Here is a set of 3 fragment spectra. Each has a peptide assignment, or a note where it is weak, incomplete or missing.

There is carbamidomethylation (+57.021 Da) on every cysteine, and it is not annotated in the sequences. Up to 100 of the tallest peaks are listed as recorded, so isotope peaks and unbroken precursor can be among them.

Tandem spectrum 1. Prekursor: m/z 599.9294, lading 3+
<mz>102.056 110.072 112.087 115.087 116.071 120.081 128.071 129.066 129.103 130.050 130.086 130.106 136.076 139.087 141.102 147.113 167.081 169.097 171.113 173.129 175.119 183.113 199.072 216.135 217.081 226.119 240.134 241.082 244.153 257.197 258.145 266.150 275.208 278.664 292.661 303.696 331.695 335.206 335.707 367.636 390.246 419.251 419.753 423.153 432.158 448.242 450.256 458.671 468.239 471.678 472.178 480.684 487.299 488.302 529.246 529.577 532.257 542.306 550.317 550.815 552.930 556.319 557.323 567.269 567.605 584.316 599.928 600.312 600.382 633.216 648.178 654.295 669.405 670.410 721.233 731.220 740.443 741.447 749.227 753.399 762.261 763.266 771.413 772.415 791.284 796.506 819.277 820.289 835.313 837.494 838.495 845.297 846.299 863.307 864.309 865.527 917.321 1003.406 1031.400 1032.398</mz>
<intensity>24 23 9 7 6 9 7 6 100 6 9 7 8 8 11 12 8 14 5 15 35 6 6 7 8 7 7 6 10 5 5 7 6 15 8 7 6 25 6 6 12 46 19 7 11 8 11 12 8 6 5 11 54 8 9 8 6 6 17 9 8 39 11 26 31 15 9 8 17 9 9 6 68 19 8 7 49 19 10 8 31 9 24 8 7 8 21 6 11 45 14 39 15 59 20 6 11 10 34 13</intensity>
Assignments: no ion series assigned
Best hit: unassigned

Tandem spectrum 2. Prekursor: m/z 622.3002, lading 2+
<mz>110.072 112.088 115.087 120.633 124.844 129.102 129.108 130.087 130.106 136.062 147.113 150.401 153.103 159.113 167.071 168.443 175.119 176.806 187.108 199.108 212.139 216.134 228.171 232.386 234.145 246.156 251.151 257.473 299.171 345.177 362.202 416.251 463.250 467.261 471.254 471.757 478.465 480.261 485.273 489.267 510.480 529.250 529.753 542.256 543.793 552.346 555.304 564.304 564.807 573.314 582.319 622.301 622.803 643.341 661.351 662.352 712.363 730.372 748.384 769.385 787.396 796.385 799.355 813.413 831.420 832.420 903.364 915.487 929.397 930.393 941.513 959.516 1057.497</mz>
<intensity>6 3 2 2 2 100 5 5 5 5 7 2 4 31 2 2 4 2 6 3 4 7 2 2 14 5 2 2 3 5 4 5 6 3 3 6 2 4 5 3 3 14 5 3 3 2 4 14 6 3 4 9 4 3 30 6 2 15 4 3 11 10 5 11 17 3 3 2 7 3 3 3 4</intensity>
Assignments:
ion	m/z
y_1 +K	147.113
y_2 +S	234.145
y_3 +Q	362.202
y_4 +T	463.250
y_5 +T	564.304
y_6 +P	661.351
y_8 +TS(+79.97)	929.397
y_9 +K	1057.497
y_9²⁺	529.250
b_2 +SV	187.108
b_4 +KT	416.251
y_1-H2O	129.102
y_1-NH3	130.087
y_2-H2O	216.134
y_3-NH3	345.177
y_6-H2O	643.341
y_7-H3PO4	730.372
y_8-H3PO4	831.420
y_9-H3PO4	959.516
y_9-H3PO4²⁺	480.261
b_5-H3PO4	485.273
b_6-H3PO4	582.319
a_2	159.113
prec-H3PO4²⁺	573.314
prec²⁺	622.301
int PT	199.108
int VK	228.171
y_1-H2O 13C	130.106
y_9²⁺ 13C	529.753
prec²⁺ 13C	622.803
y_6 13C	662.352
y_8-H3PO4 13C	832.420
y_8 13C	930.393
Best hit: SVKTS(+79.97)PTTQSK
Match confidence: 0.95
Modifications: phosphorylation on S5
Mass error: +0.1 ppm
Intensity explained: 70%
Protein's organism: Homo sapiens
Residues whose order the peaks leave open: S1-V2

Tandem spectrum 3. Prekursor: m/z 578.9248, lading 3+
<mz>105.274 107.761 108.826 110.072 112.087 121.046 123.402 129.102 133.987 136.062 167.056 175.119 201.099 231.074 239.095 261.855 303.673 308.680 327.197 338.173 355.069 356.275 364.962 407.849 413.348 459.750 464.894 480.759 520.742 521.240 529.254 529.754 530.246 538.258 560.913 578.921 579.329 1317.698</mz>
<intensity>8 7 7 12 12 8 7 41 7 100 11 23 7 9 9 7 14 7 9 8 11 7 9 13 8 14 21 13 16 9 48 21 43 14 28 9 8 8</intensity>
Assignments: no ion series assigned
Best hit: no reliable match

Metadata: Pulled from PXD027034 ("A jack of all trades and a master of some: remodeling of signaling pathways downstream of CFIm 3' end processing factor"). The sample derives from Homo sapiens. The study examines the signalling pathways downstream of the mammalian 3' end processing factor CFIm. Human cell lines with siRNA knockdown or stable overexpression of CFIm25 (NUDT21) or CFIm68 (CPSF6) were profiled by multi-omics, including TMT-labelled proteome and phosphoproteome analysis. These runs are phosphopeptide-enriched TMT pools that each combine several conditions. These spectra were measured on Q Exactive HF.